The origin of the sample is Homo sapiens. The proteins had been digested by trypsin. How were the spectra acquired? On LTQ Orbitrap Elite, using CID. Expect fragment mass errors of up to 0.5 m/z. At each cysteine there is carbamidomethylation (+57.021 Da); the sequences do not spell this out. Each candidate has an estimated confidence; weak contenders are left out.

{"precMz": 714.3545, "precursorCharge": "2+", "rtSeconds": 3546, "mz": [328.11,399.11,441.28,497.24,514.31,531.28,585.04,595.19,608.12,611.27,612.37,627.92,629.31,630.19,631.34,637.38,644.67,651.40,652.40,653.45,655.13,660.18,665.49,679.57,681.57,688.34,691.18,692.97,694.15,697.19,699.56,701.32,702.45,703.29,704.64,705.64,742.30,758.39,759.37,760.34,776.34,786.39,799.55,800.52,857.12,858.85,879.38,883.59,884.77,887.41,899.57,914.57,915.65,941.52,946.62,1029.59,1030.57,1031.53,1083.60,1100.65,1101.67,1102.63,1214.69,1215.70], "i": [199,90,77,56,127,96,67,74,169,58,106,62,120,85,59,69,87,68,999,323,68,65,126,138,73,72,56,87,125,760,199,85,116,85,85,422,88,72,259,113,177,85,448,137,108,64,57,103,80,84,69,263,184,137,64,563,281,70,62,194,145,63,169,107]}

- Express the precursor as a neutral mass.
  Computed: 1426.694 Da. Method: (m/z − 1.00728) × 2.

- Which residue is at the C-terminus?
  Arginine (R)

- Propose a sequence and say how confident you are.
  VNNADDFPNLFR(+6.02)
Match probability: 99%
Could also be: none in contention

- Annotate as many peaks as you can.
  328.11,b3 or y2
441.28,y3
497.24,b5-NH3
514.31,b5
608.12,y10++
611.27,b6-H2O
612.37,b6-NH3
629.31,b6
652.40,y5
653.45,y5 isotope
705.64,prec-H2O++
758.39,b7-H2O
759.37,b7-NH3
760.34,b7-NH3 isotope
776.34,b7
799.55,y6
800.52,y6 isotope
914.57,y7
915.65,y7 isotope
1029.59,y8
1030.57,y8 isotope
1100.65,y9
1101.67,y9 isotope
1214.69,y10
1215.70,y10 isotope

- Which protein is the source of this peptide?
  Acetyl-CoA carboxylase 1 (ACACA, Q13085), residues 324 to 335.

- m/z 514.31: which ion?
  The ion at m/z 514.31 is b5, corresponding to the first 5 residues (VNNAD), charge 1+.